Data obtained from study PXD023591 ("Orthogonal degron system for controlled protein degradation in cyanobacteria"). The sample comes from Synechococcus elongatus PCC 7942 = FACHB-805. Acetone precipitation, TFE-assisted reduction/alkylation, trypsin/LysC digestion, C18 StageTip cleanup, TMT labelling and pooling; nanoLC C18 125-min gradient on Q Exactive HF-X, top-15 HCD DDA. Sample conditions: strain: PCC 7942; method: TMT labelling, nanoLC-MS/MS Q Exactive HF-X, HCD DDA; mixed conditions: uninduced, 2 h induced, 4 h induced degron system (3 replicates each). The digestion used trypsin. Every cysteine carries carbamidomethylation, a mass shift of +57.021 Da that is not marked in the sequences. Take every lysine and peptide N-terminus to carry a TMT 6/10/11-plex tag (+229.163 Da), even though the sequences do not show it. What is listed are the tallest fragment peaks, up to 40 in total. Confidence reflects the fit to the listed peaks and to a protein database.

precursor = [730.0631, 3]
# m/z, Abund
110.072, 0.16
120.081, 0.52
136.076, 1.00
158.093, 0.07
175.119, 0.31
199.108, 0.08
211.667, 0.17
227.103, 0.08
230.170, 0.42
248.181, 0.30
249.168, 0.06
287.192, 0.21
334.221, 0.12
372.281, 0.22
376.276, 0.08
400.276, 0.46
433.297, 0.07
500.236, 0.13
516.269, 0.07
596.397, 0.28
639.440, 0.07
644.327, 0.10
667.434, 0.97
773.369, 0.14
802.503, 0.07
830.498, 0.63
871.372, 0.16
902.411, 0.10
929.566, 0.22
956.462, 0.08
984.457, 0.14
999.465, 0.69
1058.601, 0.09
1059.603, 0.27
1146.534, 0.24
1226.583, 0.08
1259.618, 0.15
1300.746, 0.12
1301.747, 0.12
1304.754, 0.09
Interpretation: GLPVAYVLFPEEQHGFR
Chance of being right: 0.99
PTMs: only the fixed ones
Chemical formula: C101[13C]4H155N24[15N]O26
Precursor error: -0.2 ppm
Cleavages seen: 13 of 16
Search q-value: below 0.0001
Peaks accounted for:
110.072,imm(H)
120.081,imm(F)
136.076,imm(Y)
158.093,y(1)-NH3
175.119,y(1)
199.108,PE-CO internal
227.103,PE internal
230.170,intact tag
287.192,b(1)
372.281,a(2)
400.276,b(2)
500.236,y(8)²⁺
516.269,y(4)
596.397,b(4)
639.440,a(5)
644.327,y(5)
667.434,b(5)
773.369,y(6)
802.503,a(6)
830.498,b(6)
902.411,y(7)
929.566,b(7)
999.465,y(8)
1146.534,y(9)
1259.618,y(10)